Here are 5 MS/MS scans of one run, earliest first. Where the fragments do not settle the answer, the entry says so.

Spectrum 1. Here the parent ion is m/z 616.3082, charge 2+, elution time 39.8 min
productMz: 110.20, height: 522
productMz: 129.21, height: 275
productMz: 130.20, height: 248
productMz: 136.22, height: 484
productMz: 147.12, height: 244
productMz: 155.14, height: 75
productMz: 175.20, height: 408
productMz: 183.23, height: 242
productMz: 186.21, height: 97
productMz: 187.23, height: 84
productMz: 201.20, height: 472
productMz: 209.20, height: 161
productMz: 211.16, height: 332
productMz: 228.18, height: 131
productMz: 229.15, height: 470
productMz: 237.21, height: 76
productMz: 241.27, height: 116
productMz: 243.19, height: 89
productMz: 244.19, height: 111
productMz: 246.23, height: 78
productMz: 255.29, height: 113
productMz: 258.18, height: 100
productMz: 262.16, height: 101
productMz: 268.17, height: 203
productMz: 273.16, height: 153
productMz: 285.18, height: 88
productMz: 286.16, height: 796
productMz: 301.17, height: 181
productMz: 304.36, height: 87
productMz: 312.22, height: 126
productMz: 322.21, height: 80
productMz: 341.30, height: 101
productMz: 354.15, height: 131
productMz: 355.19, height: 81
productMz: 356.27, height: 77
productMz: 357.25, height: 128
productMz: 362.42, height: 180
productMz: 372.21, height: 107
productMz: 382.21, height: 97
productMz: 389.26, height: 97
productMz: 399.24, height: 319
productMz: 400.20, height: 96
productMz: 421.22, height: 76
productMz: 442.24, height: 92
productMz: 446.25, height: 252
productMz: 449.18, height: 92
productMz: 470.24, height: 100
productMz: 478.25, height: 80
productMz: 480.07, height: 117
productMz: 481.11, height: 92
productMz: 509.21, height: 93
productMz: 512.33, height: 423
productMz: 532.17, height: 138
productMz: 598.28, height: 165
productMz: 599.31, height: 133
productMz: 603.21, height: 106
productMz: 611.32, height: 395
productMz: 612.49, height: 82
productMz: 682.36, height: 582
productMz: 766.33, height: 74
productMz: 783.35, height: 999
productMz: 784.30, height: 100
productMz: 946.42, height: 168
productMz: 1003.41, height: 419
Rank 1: [+42.0106]-DAGYTAVISHR
Match confidence: 0.70
Close rivals: anything else - 0.30
Peak assignments: {"110.20": "imm(H)", "136.22": "imm(Y)", "175.20": "y1+", "201.20": "a2+", "211.16": "b2-H2O+", "229.15": "b2+", "258.18": "a3+", "268.17": "b3-H2O+", "286.16": "b3+", "312.22": "y2+", "382.21": "y3-NH3+", "399.24": "y3+", "400.20": "y3+ isotope", "421.22": "a4+", "449.18": "b4+", "512.33": "y4+", "532.17": "b5-H2O+", "603.21": "b6-H2O+", "611.32": "y5+", "612.49": "y5+ isotope", "682.36": "y6+", "766.33": "y7-NH3+", "783.35": "y7+", "784.30": "y7+ isotope", "946.42": "y8+", "1003.41": "y9+"}

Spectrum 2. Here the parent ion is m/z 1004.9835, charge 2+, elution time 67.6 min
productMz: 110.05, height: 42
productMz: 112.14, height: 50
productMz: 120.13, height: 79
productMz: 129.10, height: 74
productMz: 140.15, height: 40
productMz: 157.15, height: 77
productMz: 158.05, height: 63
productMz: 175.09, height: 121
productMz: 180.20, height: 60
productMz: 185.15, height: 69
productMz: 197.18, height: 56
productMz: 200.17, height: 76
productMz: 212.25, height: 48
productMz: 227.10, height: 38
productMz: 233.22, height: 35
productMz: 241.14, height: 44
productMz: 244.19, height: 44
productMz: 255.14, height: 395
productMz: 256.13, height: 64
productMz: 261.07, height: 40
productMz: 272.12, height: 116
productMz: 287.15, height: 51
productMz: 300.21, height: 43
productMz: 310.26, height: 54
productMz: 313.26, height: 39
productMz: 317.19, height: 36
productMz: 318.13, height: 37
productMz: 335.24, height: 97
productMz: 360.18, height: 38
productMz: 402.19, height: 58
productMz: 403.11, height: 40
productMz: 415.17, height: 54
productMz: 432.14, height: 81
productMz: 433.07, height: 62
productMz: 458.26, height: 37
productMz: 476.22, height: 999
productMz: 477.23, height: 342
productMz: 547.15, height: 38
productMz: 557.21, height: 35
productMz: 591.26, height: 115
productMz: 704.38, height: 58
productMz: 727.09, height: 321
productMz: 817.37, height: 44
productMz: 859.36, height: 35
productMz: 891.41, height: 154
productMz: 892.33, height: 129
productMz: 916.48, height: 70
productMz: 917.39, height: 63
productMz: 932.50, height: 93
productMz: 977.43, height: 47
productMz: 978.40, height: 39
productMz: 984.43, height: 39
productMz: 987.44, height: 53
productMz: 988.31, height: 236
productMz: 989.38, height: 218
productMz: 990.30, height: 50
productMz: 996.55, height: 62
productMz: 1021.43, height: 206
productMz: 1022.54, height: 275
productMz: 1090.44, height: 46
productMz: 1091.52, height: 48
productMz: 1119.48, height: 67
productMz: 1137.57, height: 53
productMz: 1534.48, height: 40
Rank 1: IAQEDC[+57.0215]RN[+0.9840]GFLLDGFPR
Match confidence: 0.98
Peak assignments: {"120.13": "imm(F)", "175.09": "y1+", "185.15": "b2+", "255.14": "y2-NH3+", "272.12": "y2+", "313.26": "b3+", "402.19": "y3-NH3+", "458.26": "y4-H2O+", "476.22": "y4+", "477.23": "y4+ isotope", "557.21": "b5+", "591.26": "y5+", "704.38": "y6+", "727.09": "y12++", "817.37": "y7+", "988.31": "b8+", "1021.43": "y9+", "1119.48": "y10-NH3+"}

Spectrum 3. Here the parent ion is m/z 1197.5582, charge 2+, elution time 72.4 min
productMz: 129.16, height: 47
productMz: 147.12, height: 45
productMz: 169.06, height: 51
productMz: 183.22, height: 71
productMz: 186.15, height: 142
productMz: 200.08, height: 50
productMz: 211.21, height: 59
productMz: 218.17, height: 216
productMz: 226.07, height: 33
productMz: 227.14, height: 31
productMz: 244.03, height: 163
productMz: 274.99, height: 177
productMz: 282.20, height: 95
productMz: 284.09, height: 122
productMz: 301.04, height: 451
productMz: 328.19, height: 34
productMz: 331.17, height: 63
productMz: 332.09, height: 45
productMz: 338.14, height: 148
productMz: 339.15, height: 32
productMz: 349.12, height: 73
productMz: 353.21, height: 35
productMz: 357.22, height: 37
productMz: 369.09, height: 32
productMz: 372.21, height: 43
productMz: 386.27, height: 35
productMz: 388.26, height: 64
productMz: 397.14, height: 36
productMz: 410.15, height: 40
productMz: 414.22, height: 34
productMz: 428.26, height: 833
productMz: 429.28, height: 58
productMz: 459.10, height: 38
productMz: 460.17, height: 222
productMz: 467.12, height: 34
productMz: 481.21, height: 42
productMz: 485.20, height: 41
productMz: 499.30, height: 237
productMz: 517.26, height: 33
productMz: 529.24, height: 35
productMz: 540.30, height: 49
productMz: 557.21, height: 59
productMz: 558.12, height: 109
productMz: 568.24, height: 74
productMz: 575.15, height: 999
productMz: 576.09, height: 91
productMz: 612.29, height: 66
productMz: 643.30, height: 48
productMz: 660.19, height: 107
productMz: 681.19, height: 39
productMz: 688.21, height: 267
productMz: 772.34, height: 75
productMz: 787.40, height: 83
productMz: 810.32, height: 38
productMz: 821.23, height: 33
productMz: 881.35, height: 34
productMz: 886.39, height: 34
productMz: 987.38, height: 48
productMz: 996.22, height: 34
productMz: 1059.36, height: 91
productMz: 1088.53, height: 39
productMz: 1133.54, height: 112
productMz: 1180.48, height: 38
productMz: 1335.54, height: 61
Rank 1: YE[-18.0106]GQDIVSNASC[+57.0215]TTNC[+57.0215]LAPLAK
Match confidence: 0.85
Close rivals: anything else - 0.15
Peak assignments: {"147.12": "y1+", "200.08": "y2-H2O+", "218.17": "y2+", "274.99": "b2+", "331.17": "y3+", "332.09": "b3+", "410.15": "y4-H2O+", "428.26": "y4+", "429.28": "y4+ isotope", "460.17": "b4+", "481.21": "y5-H2O+", "499.30": "y5+", "557.21": "b5-H2O+", "558.12": "b5-NH3+", "575.15": "b5+", "576.09": "b5+ isotope", "612.29": "y6+", "660.19": "a6+", "688.21": "b6+", "772.34": "y7+", "787.40": "b7+", "886.39": "y8+", "987.38": "y9+", "1059.36": "b10+", "1088.53": "y10+", "1335.54": "y12+"}

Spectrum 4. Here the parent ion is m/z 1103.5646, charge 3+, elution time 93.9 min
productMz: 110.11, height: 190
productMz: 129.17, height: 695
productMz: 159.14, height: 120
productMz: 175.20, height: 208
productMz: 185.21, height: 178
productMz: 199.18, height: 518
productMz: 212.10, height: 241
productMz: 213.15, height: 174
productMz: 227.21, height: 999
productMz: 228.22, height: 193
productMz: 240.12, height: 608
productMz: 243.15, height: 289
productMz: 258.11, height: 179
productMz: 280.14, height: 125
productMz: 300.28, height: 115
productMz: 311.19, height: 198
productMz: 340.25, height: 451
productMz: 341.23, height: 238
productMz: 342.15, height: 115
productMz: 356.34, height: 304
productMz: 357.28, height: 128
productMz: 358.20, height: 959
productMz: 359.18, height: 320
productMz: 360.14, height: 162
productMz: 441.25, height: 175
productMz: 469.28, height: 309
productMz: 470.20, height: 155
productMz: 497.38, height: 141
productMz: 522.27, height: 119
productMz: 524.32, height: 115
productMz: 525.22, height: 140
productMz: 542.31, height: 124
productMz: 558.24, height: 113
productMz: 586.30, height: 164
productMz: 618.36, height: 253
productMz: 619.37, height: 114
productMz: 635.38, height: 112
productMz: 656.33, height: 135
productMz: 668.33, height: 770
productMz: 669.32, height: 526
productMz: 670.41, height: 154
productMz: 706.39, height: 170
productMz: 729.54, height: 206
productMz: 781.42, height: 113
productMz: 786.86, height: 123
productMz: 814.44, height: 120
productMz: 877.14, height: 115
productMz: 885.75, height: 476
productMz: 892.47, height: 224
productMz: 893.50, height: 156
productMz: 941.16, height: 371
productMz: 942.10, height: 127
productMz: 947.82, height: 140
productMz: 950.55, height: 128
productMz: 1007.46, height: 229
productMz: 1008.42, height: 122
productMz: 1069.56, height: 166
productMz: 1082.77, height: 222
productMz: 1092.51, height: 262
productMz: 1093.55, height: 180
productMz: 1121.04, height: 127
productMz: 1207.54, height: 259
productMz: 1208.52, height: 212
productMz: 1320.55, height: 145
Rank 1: LLLEKPDM[+15.9949]LLLDEPTNHLDAESVAW[+31.9898]LER
Match confidence: 0.85
Close rivals: anything else - 0.15
Peak assignments: {"110.11": "imm(H)", "175.20": "y1+", "199.18": "a2+", "227.21": "b2+", "340.25": "b3+", "441.25": "a4+", "469.28": "b4+", "635.38": "y4+", "706.39": "y5+", "729.54": "y12++", "885.75": "y15++", "892.47": "y7+", "893.50": "y7+ isotope", "1007.46": "y17++", "1069.56": "b9+", "1092.51": "y9+", "1093.55": "y9+ isotope", "1121.04": "y19++", "1207.54": "y10+", "1208.52": "y10+ isotope", "1320.55": "y11+"}

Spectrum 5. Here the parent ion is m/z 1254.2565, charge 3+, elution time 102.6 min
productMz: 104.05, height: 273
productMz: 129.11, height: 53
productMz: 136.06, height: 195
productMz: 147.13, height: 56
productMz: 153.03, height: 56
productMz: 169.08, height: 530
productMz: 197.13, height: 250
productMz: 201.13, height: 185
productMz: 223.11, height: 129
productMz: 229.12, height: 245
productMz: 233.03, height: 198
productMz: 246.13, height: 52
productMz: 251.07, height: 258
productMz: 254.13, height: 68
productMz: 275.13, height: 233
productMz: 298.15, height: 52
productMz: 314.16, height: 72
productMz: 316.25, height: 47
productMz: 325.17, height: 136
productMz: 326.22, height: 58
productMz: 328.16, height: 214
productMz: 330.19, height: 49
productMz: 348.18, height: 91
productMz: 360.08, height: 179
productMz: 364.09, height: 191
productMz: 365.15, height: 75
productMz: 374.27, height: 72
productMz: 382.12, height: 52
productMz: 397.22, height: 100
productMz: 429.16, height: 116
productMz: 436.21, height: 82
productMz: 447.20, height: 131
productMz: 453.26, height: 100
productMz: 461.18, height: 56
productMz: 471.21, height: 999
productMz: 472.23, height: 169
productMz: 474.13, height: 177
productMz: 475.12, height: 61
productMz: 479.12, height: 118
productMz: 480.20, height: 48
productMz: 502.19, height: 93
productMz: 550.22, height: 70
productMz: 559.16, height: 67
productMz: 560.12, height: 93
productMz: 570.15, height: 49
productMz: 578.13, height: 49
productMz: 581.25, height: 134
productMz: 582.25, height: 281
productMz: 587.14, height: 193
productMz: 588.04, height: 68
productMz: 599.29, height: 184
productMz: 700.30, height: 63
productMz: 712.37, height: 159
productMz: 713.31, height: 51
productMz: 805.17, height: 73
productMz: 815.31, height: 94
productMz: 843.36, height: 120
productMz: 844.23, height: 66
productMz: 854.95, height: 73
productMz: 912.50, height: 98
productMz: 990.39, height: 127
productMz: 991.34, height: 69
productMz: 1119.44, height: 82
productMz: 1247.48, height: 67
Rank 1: YSMPVPMMNIIN[+0.9840]GGEHADNNVDIQEFMIQPVGAK
Match confidence: 0.50
Close rivals: YSMPVPMMN[+0.9840]IINGGEHADNNVDIQEFMIQPVGAK - 0.10; YSMPVPMMNIINGGEHADNN[+0.9840]VDIQEFMIQPVGAK - 0.10; YSMPVPMMNIINGGEHADN[+0.9840]NVDIQEFMIQPVGAK - 0.10; anything else - 0.20
The fragments leave the site open.
Peak assignments for the first candidate: {"104.05": "imm(M)", "136.06": "imm(Y)", "147.13": "y1+", "201.13": "y2-NH3+", "223.11": "a2+", "233.03": "b2-H2O+", "251.07": "b2+", "275.13": "y3+", "364.09": "b3-H2O+", "374.27": "y4+", "382.12": "b3+", "453.26": "y5-H2O+", "461.18": "b4-H2O+", "471.21": "y5+", "472.23": "y5+ isotope", "479.12": "b4+", "480.20": "b4+ isotope", "550.22": "a5+", "560.12": "b5-H2O+ or y10++", "578.13": "b5+", "581.25": "y6-H2O+", "582.25": "y6-NH3+", "599.29": "y6+", "712.37": "y7+", "713.31": "y7+ isotope", "843.36": "y8+", "844.23": "y8+ isotope", "990.39": "y9+", "991.34": "y9+ isotope", "1119.44": "y10+", "1247.48": "y11+"}

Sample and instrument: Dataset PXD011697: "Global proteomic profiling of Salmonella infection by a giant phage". The sample comes from Salmonella phage SPN3US. Experimental condition: material: cells; medium: M9CA medium with glucose. The digestion used trypsin. Acquisition was done on Orbitrap Fusion Lumos. Fragment m/z values are accurate only to about 0.5.